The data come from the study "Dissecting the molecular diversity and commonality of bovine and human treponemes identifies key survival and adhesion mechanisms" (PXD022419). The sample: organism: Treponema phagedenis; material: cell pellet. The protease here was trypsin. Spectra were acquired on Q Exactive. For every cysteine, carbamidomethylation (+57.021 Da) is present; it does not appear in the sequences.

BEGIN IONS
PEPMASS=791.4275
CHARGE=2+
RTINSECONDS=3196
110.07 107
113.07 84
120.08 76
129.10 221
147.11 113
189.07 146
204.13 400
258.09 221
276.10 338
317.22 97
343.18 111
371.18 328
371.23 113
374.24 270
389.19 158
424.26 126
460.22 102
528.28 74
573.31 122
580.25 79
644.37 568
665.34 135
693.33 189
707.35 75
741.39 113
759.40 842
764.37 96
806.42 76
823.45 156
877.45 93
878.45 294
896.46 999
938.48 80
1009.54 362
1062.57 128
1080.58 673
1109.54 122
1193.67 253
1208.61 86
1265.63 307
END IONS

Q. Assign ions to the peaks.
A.
147.11  y1 +K
204.13  y2 +G
317.22  y3 +I
374.24  y4 +G
644.37  y8
759.40  y9 +N[Deamidated]
896.46  y10 +H
1009.54  y11 +L
1080.58  y12 +A
1193.67  y13 +I
189.07  b2 +GM
276.10  b3 +S
389.19  b4 +L
573.31  b6 +IA
823.45  b8 +LH
938.48  b9 +N[Deamidated]
1109.54  b12 +GGG
1208.61  b13 +V
1265.63  b14 +G
129.10  y1-H2O
258.09  b3-H2O
371.18  b4-H2O
110.07  imm. H

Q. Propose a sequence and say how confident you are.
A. {"GMSLIALHN[Deamidated]GGGVGIGK": 0.99}